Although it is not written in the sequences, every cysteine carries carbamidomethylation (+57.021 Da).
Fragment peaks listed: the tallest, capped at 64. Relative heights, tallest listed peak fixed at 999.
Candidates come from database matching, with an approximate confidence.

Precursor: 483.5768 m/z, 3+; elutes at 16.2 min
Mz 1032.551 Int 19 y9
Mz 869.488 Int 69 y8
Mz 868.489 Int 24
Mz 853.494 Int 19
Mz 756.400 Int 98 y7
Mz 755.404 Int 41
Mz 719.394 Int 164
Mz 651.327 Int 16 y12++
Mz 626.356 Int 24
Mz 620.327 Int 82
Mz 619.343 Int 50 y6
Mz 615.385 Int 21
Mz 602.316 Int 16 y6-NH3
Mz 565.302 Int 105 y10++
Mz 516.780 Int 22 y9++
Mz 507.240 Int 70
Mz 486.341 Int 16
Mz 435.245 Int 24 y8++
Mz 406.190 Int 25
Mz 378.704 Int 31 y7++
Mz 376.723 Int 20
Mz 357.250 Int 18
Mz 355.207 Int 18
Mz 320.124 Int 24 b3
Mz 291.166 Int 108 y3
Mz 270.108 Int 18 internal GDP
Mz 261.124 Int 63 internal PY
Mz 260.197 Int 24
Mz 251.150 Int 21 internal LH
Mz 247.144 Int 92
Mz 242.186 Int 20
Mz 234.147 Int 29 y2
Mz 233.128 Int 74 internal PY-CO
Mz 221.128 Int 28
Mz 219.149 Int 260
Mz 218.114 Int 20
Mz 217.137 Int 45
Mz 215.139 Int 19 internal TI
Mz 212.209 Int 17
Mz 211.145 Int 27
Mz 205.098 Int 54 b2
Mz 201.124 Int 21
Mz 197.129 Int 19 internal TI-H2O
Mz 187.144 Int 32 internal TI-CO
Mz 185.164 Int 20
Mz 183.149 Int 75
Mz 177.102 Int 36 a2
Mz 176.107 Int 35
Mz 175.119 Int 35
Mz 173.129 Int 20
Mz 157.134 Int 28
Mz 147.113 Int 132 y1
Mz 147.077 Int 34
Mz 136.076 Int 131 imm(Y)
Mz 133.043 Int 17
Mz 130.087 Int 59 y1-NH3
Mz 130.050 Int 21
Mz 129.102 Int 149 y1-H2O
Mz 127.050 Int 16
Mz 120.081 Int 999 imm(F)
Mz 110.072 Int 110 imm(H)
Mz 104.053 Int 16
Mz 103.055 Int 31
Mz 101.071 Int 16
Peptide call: FGDPYLHNTIGSK
Confidence: confident
Elemental formula: C66H97N17O20 | Precursor error: -0.7 ppm | Intensity explained: 63% | Bonds covered: 10 of 12 | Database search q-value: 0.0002 | Protein match: Golgi to ER traffic protein 4 (GET4, Q12125) | Species: Saccharomyces cerevisiae | Neutral mass: 1447.709 Da | Order taken from the database: N8-I10

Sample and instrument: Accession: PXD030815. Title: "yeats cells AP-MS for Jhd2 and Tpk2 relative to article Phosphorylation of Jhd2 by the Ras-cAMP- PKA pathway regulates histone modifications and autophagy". organism=Saccharomyces cerevisiae. The study asks how glucose availability, via the Ras-cAMP-PKA pathway, regulates histone H3K4 trimethylation through phosphorylation of the demethylase Jhd2 by the PKA subunit Tpk2. Affinity purification-mass spectrometry of tagged Jhd2 and Tpk2 from yeast was used to find interacting proteins and to map Jhd2 phosphorylation sites (S321, S340). The sample: material: affinity-purified protein complexes from cell lysate; medium: YPD rich medium; time: grown to OD600 1.0; extract: anti-FLAG or IgG bead affinity purification, on-bead trypsin digest. Enzyme used for proteolysis: trypsin. These are HCD spectra acquired on Q Exactive HF.